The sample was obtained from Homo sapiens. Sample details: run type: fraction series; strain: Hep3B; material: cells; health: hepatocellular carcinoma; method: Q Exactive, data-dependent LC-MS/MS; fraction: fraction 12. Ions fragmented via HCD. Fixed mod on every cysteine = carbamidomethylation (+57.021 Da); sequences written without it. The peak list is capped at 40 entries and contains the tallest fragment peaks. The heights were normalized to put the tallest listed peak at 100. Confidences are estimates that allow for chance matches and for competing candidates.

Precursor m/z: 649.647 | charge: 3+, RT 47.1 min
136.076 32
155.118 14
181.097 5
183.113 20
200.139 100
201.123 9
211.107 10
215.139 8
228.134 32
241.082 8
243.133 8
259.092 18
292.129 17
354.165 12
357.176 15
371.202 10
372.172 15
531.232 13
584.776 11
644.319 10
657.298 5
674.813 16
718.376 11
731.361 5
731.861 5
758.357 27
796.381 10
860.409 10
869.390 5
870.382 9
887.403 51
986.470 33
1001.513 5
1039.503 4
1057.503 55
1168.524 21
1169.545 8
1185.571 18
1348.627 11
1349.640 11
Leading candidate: NLEELYQAVENLCSHK (99%)
Modified residues: only the fixed ones | Elemental formula: C83H131N23O29S | Cleavages seen: 12 of 15 | From protein: Cullin-4A (CUL4A, Q13619) | Residues: 82-97 | Taxon: Homo sapiens | Observed mass: 1945.919 Da | Order not fixed by the main ion series: N1-L2, S14-K16
What each peak is: {"136.08": "immonium Y", "200.14": "a2", "211.11": "b2-NH3", "215.14": "int. LE-CO", "228.13": "b2", "241.08": "int. EE-H2O", "243.13": "int. LE", "259.09": "int. EE", "292.13": "int. YQ", "357.18": "b3", "371.20": "y3", "531.23": "y4", "584.78": "y10-NH3^2+", "644.32": "y5", "674.81": "y11^2+", "731.36": "y12^2+", "731.86": "y12^2+ isotope", "758.36": "y6", "860.41": "y14^2+", "869.39": "y7-H2O", "870.38": "y7-NH3", "887.40": "y7", "986.47": "y8", "1039.50": "y9-H2O", "1057.50": "y9", "1168.52": "y10-NH3", "1185.57": "y10", "1348.63": "y11", "1349.64": "y11 isotope"}